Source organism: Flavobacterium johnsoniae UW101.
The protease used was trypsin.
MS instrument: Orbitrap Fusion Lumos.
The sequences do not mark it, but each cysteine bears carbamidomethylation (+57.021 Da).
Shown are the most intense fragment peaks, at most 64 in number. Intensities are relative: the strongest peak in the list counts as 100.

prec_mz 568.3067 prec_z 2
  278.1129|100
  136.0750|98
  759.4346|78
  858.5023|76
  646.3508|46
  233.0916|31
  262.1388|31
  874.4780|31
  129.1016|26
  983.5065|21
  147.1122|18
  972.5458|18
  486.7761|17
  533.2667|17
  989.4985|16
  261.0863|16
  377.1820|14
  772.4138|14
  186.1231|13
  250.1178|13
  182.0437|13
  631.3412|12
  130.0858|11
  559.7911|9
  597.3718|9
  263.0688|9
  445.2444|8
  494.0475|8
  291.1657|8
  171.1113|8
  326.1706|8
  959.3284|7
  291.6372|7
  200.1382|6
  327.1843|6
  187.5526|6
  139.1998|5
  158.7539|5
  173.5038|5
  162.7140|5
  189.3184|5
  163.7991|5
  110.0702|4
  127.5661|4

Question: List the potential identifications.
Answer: YNVLLRDDK
Confidence: 99%

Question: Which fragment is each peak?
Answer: 129.1016 y(1)-H2O, 130.0858 y(1)-NH3, 136.0750 immonium Y, 147.1122 y(1), 250.1178 a(2), 261.0863 b(2)-NH3, 262.1388 y(2), 278.1129 b(2), 377.1820 b(3), 486.7761 y(8)++, 533.2667 y(4), 559.7911 precursor-NH3++, 646.3508 y(5), 759.4346 y(6), 858.5023 y(7), 874.4780 b(7), 972.5458 y(8), 989.4985 b(8)

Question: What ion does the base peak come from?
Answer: m/z 278.1129: b(2), the first 2 residues (YN), charge 1+.